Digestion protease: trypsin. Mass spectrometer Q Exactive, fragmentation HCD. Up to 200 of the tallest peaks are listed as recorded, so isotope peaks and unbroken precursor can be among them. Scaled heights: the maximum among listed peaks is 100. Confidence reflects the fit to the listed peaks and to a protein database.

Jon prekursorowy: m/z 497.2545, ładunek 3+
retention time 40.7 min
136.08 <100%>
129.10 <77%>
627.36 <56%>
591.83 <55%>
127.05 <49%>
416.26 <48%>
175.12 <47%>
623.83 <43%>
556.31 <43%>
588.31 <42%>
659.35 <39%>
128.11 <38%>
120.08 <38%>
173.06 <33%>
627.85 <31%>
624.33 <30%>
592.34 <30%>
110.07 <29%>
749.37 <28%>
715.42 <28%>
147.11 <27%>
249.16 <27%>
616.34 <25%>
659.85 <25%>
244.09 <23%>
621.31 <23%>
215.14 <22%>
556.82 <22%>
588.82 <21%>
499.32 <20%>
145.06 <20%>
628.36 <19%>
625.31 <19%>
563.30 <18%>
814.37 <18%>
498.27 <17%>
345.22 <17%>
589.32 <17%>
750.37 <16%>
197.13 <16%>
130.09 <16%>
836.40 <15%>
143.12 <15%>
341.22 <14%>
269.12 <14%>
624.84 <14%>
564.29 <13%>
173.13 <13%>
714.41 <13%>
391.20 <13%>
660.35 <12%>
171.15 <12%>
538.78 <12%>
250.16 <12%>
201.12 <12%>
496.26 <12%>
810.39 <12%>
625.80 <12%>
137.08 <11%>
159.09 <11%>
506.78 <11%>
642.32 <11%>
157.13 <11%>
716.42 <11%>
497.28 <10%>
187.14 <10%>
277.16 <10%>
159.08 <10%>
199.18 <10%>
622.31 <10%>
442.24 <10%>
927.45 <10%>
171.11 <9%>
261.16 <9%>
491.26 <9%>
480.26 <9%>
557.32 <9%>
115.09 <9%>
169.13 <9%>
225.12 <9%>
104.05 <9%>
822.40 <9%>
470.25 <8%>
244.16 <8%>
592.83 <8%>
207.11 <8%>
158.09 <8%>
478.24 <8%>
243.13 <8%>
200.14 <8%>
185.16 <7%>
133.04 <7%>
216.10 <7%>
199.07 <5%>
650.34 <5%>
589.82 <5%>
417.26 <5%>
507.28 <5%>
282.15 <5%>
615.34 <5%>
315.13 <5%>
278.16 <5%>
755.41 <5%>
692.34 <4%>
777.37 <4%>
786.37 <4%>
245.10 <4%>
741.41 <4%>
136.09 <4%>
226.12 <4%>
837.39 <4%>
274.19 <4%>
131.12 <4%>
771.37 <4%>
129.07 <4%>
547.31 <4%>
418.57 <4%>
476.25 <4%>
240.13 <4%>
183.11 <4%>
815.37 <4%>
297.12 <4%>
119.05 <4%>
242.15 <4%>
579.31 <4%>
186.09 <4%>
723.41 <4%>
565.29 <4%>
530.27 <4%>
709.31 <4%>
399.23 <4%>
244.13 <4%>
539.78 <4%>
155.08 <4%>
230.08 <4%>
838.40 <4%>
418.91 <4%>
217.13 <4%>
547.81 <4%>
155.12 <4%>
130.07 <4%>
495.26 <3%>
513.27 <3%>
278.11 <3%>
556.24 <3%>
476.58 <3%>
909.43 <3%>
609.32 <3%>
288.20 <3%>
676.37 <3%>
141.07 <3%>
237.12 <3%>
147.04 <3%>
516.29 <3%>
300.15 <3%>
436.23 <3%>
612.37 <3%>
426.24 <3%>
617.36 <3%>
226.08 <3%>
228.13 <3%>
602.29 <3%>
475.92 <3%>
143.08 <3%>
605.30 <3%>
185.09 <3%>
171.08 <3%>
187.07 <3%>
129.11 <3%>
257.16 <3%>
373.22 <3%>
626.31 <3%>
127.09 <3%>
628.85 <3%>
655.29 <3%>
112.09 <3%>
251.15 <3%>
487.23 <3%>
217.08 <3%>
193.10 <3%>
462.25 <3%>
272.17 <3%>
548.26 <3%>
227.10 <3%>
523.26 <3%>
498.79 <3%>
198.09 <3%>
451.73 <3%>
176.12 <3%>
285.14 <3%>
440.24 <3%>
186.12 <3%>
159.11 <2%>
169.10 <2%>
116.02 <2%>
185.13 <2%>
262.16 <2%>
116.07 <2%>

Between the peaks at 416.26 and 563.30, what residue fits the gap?
The residue matching the gap of 147.04 is methionine (M) with oxidation, residue mass 147.04.

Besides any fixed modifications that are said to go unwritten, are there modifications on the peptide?
Yes. What should be reported: oxidation on M10.

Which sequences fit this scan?
GDAAVRDELM[Oxidation]AAVR, probability 99%

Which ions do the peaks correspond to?
* 104.05 = Imm-M
* 112.09 = Imm-R-NH3
* 145.06 = a2
* 158.09 = y1-NH3
* 173.06 = b2
* 175.12 = y1
* 176.12 = y1 M+1
* 216.10 = a3
* 226.08 = b3-H2O
* 242.15 = internal AAV
* 244.09 = b3
* 245.10 = b3 M+1
* 257.16 = y2-NH3
* 274.19 = y2
* 282.15 = y5++
* 297.12 = b4-H2O
* 315.13 = b4
* 345.22 = y3
* 399.23 = y4-NH3
* 416.26 = y4
* 417.26 = y4 M+1
* 442.24 = internal AVRD
* 451.73 = y8-H2O++
* 475.92 = precursor-CH4SO+++
* 476.25 = precursor-CH4SO+++ M+1
* 476.58 = precursor-CH4SO+++ M+2
* 491.26 = precursor-H2O+++
* 506.78 = y9-CH4SO++
* 507.28 = y9-CH4SO++ M+1
* 530.27 = y9-NH3++
* 538.78 = y9++
* 556.31 = y10-CH4SO++
* 556.82 = y10-CH4SO++ M+1
* 557.32 = y10-CH4SO++ M+2
* 563.30 = y5
* 579.31 = y10-H2O++
* 588.31 = y10++
* 588.82 = y10++ M+1
* 589.32 = y10++ M+2
* 589.82 = y10++ M+3
* 591.83 = y11-CH4SO++
* 592.34 = y11-CH4SO++ M+1
* 623.83 = y11++
* 627.36 = y12-CH4SO++
* 627.85 = y12-CH4SO++ M+1
* 628.36 = y12-CH4SO++ M+2
* 650.34 = y12-H2O++
* 659.35 = y12++
* 659.85 = y12++ M+1
* 660.35 = y12++ M+2
* 786.37 = a8
* 814.37 = b8
* 815.37 = b8 M+1
* 909.43 = b9-H2O
* 927.45 = b9

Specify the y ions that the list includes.
y1, y2, y3, y4, y5, y9, y10, y11 and y12.

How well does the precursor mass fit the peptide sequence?
The calculated value is m/z 497.2524, and the resulting error is +4.2 ppm.

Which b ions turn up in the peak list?
b2, b3, b4, b8 and b9.